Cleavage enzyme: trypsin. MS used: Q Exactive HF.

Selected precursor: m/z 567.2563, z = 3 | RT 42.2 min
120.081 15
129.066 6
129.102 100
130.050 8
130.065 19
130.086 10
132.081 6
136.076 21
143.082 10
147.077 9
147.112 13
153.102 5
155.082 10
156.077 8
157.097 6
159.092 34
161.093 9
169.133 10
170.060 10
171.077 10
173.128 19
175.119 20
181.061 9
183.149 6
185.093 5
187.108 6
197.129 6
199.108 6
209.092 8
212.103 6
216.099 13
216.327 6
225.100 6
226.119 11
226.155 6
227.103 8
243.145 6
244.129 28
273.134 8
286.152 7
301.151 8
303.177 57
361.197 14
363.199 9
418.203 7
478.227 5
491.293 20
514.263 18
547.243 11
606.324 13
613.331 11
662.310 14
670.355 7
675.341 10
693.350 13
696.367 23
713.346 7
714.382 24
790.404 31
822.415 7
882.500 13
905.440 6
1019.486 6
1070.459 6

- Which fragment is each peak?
  175.119	y1
303.177	y2
418.203	y3
547.243	y4
675.341	y5
822.415	y6
286.152	y2-NH3
1019.486	y8-CH4SO
171.077	b2-H2O
161.093	a2
120.081	F immonium
159.092	W immonium

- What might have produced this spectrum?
  STNWQNM[Oxidation]FKEDQR
Estimated confidence: 99%

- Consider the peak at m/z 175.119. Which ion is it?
  The peak at m/z 175.119 comes from y1, that is, the last residue (R), charge 1+.

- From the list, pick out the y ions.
  y1, y2, y3, y4, y5 and y6.

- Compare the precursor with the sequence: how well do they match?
  The calculated m/z is 567.2546, so the error is +3.0 ppm.

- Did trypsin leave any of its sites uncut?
  1 skipped, after K9.